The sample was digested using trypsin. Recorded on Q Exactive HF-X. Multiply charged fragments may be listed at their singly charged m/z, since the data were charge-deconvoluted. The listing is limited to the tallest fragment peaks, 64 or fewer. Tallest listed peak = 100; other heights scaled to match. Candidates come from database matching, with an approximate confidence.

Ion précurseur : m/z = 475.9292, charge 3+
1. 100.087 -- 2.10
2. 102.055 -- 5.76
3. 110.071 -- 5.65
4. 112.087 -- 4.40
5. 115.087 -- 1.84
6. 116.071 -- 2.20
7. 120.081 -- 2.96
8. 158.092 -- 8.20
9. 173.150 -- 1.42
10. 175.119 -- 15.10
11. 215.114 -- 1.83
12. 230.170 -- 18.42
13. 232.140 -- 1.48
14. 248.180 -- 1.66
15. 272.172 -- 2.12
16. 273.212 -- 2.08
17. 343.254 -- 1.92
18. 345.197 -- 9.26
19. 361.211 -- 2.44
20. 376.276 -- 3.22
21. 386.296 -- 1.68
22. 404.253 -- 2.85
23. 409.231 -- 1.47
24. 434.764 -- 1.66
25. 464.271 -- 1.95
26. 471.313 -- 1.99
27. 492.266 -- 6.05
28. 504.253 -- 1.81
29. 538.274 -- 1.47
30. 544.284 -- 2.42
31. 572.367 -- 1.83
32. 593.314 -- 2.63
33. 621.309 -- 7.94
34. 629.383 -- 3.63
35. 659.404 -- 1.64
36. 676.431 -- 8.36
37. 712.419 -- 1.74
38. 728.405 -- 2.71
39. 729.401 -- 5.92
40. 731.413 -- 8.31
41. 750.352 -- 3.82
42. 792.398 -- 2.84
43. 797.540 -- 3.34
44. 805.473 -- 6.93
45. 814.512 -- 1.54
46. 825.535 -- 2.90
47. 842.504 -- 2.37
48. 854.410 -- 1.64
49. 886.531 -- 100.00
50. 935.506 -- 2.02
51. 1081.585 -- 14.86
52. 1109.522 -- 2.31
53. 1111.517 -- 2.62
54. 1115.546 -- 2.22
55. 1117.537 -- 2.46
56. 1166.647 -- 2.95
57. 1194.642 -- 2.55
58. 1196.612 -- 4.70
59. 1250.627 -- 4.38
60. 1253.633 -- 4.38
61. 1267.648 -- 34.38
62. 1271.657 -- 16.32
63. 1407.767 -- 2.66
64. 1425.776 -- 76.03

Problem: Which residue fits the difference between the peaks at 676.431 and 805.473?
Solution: The gap comes to 129.042. The residue that fits is glutamate (E), residue mass 129.043.

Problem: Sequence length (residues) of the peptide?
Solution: It has 8 residues.

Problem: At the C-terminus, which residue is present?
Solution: Arginine, i.e. R.

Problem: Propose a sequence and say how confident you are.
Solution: (tmt)-DFEESK(tmt)GR [99%]

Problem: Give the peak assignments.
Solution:
  175.119 y1
  232.140 y2
  676.431 y4
  805.473 y5
  1081.585 y7
  345.197 b1
  492.266 b2
  621.309 b3
  750.352 b4
  1194.642 b6
  158.092 y1-NH3
  215.114 y2-NH3
  572.367 y3-NH3
  659.404 y4-NH3
  464.271 a2
  593.314 a3
  1166.647 a6
  1425.776 p
  102.055 imm. E
  112.087 imm. R-NH3
  120.081 imm. F
  230.170 intact tag

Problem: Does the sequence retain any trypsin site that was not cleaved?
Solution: The sequence shows 1: after K6.

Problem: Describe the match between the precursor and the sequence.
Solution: The error is -0.5 ppm relative to the theoretical m/z of 475.9295.

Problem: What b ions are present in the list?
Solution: b1, b2, b3, b4 and b6.

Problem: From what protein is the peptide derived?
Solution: Isoform 2 of Nebulette (NEBL, O76041-2), residues 89 to 96.